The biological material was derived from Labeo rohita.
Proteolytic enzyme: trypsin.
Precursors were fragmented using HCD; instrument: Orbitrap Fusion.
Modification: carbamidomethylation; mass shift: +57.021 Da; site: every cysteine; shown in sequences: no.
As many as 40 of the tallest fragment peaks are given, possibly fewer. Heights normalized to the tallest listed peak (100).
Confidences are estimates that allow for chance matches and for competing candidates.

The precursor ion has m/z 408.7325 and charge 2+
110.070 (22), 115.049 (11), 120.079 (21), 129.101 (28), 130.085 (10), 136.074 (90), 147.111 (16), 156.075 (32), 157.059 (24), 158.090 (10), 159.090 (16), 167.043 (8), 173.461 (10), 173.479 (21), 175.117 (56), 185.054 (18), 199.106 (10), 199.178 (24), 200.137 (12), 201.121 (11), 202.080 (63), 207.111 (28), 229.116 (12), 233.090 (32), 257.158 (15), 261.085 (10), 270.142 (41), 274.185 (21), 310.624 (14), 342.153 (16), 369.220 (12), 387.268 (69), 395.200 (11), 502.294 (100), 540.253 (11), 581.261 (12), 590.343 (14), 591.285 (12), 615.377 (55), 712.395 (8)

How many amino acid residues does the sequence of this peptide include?
The peptide has 7 residues.

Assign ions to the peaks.
175.117 [y1], 274.185 [y2], 387.268 [y3], 502.294 [y4], 615.377 [y5], 202.080 [b2], 158.090 [y1-NH3], 257.158 [y2-NH3], 712.395 [y6-NH3], 185.054 [b2-NH3], 201.121 [int. ID-CO], 229.116 [int. ID]

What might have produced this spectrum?
SNIDIVR
Confidence in the match: almost certain

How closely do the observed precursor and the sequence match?
The theoretical m/z is 408.7323, which gives an error of +0.4 ppm.

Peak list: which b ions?
b2.